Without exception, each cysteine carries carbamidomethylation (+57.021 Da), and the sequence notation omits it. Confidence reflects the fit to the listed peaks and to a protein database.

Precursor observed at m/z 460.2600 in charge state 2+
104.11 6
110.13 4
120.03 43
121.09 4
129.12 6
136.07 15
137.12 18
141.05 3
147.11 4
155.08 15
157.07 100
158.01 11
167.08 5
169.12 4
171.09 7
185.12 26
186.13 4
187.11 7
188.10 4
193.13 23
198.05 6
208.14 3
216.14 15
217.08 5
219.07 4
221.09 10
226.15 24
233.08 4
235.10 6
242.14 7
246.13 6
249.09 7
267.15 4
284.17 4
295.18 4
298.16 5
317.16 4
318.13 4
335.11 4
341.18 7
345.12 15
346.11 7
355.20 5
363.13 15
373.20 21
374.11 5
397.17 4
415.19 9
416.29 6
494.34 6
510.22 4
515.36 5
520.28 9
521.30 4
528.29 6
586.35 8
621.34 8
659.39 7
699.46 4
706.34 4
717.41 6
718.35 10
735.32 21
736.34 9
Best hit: AINTFFAK(+8)
Reliability: near certain
PTMs: a heavy SILAC label on K8
Share of listed intensity explained: 52%
Backbone bonds with an ion: 6 of 7
Protein: La-related protein 4 (LARP4, Q71RC2)
Residues: 273-280
Taxon: Homo sapiens
Precursor neutral mass: 918.505 Da
Residues whose order the peaks leave open: A1-I2
Peak labels:
155.08,y1
226.15,y2
373.20,y3
520.28,y4
621.34,y5
735.32,y6
185.12,b2
137.12,y1-H2O
208.14,y2-H2O
355.20,y3-H2O
717.41,y6-H2O
718.35,y6-NH3
167.08,b2-H2O
157.07,a2
120.03,F immonium
374.11,y3 iso1
521.30,y4 iso1
736.34,y6 iso1

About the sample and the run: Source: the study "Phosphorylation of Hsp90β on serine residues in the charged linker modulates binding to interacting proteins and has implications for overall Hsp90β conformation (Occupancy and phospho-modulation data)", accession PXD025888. The sample originates from Homo sapiens. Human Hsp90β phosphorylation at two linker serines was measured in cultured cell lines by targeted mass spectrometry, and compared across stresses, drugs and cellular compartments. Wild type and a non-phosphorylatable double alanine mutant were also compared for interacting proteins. Instrument: Orbitrap Fusion. Fragment tolerance: 0.5 m/z.